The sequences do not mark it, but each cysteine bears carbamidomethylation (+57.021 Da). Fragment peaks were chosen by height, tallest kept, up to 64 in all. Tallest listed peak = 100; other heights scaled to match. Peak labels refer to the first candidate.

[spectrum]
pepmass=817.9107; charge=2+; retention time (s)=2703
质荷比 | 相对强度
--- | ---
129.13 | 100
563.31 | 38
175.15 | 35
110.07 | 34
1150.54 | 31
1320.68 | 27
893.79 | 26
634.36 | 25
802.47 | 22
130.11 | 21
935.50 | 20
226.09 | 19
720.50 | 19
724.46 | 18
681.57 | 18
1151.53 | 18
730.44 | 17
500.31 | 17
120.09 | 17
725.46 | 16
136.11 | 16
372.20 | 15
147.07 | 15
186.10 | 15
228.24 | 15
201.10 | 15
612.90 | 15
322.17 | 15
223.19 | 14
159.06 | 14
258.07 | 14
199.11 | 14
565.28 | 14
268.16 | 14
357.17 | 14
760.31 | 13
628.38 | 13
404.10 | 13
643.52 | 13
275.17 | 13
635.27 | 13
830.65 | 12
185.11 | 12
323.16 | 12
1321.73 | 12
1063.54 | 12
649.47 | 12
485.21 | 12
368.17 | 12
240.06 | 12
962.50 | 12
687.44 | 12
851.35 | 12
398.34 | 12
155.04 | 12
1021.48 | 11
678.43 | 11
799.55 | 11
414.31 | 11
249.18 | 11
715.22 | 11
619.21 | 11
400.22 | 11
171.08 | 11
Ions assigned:
175.15  y_1
322.17  y_2
565.28  y_4
678.43  y_5
935.50  y_7
1063.54  y_8
1150.54  y_9
1320.68  y_11
372.20  b_4
485.21  b_5
159.06  a_2
120.09  imm F
1151.53  y_9 iso1
1321.73  y_11 iso1
Candidate: DAKGLSQEQLNEFR (high, 99%)
Mods: none
Mass error: +0.5 ppm
Bond coverage: 9 of 13
From protein: Alpha-actinin-3 (Actn3, O88990)
Position in protein: 752-765
Taxon: Mus musculus
Order not fixed by the main ion series: D1-K3, E8-Q9, N11-E12

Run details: organism=Mus musculus. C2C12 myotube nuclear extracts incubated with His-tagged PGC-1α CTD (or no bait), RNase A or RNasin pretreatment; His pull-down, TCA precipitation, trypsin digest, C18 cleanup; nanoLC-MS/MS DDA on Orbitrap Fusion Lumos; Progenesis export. Enzymatic digestion was performed using trypsin. The fragment scans are low resolution (about ±0.5 m/z).